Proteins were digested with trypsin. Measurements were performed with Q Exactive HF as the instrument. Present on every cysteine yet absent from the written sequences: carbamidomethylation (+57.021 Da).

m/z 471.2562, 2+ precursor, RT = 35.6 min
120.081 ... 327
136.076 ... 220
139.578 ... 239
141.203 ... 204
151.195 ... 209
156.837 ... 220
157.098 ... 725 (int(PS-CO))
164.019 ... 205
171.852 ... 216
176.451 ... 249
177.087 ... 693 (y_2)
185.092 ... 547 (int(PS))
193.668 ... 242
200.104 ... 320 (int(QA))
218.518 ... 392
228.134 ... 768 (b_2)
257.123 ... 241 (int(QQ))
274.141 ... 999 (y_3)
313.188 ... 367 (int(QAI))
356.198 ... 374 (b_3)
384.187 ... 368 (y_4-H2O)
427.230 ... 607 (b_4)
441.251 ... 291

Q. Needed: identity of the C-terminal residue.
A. Alanine (A)

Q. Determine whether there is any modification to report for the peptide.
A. No modification to report.

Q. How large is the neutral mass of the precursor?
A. 940.498 Da, calculated as (m/z − 1.00728) × 2.

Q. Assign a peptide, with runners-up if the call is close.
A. VQQAIQPSA
Reliability: 99%
Other contenders: nothing close

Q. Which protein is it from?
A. Protein pns1 (pns1, Q4WYG7), residues 529 to 537.

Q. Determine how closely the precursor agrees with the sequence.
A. Error in ppm: +0.1 (calculated m/z 471.2562).

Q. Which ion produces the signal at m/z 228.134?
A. At m/z 228.134: b_2, corresponding to the first 2 residues (VQ), charge 1+.

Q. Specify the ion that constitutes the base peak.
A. The peak at m/z 274.141 comes from y_3, that is, the last 3 residues (PSA), charge 1+.